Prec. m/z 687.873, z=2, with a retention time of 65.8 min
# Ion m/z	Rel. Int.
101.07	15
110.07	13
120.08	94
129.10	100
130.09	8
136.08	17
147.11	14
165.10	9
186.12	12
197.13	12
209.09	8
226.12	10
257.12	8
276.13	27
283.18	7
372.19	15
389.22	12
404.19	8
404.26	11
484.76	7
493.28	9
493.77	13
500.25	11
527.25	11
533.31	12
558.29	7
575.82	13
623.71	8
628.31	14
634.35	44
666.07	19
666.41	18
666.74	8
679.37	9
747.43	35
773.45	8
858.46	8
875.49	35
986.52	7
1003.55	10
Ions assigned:
- Q immonium, 101.07
- F immonium, 120.08
- y1-H2O, 129.10
- y1-NH3, 130.09
- y1, 147.11
- a2, 197.13
- internal QQ, 257.12
- internal FQ, 276.13
- b3, 372.19
- internal IFQ, 389.22
- internal FQQ, 404.19
- y3, 404.26
- y8-H2O²⁺, 493.28
- y8-NH3²⁺, 493.77
- b4, 500.25
- y4, 533.31
- y9²⁺, 575.82
- b5, 628.31
- y5, 634.35
- y6, 747.43
- y7-NH3, 858.46
- y7, 875.49
- y8-NH3, 986.52
- y8, 1003.55
Shortlist:
1. [Gln->pyro-Glu]-QIFQQLTERTK | very high
Modifications: cyclisation to pyroglutamate on the N-terminus
Elemental formula: C61H99N17O19
Monoisotopic mass: 1373.7303 Da
Bonds covered: 8 of 10
From protein: Tectonin beta-propeller repeat-containing protein 1 (Tecpr1, Q80VP0)
Taxon: Mus musculus

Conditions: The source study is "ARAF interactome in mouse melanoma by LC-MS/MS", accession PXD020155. Material from Mus musculus was analysed. The study asks which proteins bind ARAF in NRAS-mutated mouse melanoma cells. Endogenous ARAF was immunoprecipitated from ARAF-only cells (BRAF and CRAF double knockout, 5 replicates) and from control cells with shRNA knockdown of ARAF (4 replicates). The immune complexes were compared by label-free quantitative LC-MS/MS. The peptides come from proteins digested with trypsin. Instrument: Q Exactive HF-X; fragmentation: HCD.